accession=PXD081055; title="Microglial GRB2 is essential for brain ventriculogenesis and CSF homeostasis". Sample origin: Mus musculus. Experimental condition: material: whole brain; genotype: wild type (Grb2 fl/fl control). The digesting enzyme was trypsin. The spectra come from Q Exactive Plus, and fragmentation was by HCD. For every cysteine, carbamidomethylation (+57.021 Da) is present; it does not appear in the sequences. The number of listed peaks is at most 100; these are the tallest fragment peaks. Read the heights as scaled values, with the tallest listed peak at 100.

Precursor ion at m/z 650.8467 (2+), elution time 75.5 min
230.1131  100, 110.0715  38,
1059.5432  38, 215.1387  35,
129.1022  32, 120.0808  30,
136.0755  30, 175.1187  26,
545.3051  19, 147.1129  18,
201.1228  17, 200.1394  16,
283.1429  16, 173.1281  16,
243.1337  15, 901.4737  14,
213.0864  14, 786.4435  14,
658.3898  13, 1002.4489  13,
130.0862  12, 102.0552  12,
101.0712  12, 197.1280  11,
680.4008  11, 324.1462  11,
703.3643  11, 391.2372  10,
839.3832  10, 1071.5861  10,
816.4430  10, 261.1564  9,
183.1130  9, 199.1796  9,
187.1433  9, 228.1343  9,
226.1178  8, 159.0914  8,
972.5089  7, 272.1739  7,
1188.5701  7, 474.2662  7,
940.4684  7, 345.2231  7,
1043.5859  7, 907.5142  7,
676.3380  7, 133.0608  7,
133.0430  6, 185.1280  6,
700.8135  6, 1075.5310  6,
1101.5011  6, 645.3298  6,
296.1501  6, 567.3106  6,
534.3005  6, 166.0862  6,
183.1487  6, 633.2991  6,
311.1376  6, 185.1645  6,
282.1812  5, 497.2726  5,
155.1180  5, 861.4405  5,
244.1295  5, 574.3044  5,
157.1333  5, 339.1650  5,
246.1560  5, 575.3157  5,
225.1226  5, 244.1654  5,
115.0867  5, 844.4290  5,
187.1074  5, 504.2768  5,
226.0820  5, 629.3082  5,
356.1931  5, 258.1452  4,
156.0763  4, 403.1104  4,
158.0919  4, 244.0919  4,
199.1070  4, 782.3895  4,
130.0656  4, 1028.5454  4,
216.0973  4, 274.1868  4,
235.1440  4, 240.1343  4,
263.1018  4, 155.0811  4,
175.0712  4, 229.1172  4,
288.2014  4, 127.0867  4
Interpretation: KDFIATQGPLPN
Assignment confidence: 99%
Alternative assignments: nothing close
Calculated monoisotopic mass: 1299.6823 Da | Bond coverage: 7 of 11 | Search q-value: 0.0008 | Measured neutral mass: 1299.679 Da | Order not shown by the fragments: K1-D2, F3-I4, T6-Q7, P9-L10
Peak annotations:
mz,ion
133.0608,y1
230.1131,y2
497.2726,y5
244.1295,b2
504.2768,b4
575.3157,b5
861.4405,b8
1071.5861,b10
213.0864,y2-NH3
226.1178,b2-H2O
844.4290,b8-NH3
1043.5859,a10
101.0712,Q immonium
120.0808,F immonium